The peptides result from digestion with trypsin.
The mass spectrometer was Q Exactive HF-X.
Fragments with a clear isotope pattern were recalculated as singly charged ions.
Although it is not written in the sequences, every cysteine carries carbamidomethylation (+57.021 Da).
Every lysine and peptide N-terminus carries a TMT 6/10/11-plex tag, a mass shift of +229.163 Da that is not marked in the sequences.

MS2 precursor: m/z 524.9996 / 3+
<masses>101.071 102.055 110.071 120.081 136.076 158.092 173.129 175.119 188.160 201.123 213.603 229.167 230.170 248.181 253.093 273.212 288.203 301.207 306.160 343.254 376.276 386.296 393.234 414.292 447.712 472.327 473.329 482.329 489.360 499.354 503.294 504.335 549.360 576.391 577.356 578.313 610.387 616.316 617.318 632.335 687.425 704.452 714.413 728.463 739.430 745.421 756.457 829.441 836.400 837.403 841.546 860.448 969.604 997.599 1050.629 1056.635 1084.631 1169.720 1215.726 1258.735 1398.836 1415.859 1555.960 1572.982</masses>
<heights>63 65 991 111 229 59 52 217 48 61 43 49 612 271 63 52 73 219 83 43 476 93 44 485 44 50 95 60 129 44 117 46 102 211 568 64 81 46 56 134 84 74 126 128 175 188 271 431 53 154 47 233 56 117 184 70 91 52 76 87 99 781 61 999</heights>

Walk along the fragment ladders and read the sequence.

Neutral precursor mass: 1571.977 Da, from m/z 524.9996 at charge 3+.

The y series is read from the C-terminus and starts from water plus a proton (19.018):
y1 376.276: +357.258 = K(+229.16)
y2 489.360: +113.084 = L/I
y3 576.391: +87.031 = S
y4 704.452: +128.061 = Q
Remaining mass between the last y ion and MH+: 868.53 = an open gap

The b ladder begins at 1.007 (a proton) and is read from the N-terminus:
b1 343.254: +342.247 = L/I with the terminal +229.16
b2 499.354: +156.100 = R
b4 756.457: +257.103 = possibly A + W, or C(+57.02) + P, or E + Q (order not shown)
b6 997.599: +241.142 = possibly L/I + Q (order not shown)
b7 1084.631: +87.032 = S
Between the last b ion and the whole peptide (MH+ - H2O): 470.34 = possibly K(+229.16) + L/I (order not shown)

Given the precursor mass, the b ion at 756.457 and the y ion at 704.452 break bonds that are 113.08 apart: L/I

Result: LR<gap 257.103>LQSLK, incomplete where a mass is shown. L is written for L/I.

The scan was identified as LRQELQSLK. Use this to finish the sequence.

QE accounts for the 257.103 gap (calc. 257.101).
The whole peptide comes to 1571.976 Da, against 1571.977 measured.

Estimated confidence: very strong, 99%
Peak identities: y1 (376.276), y2 (489.360), y3 (576.391), y4 (704.452), b1 (343.254), b2 (499.354), b4 (756.457), b6 (997.599), b7 (1084.631), y4-NH3 (687.425), y7-H2O (1056.635), b2-NH3 (482.329), b3-NH3 (610.387), b4-NH3 (739.430), a4 (728.463), a6 (969.604), prec (1572.982), imm Q (101.071), imm E (102.055), tag ion (230.170)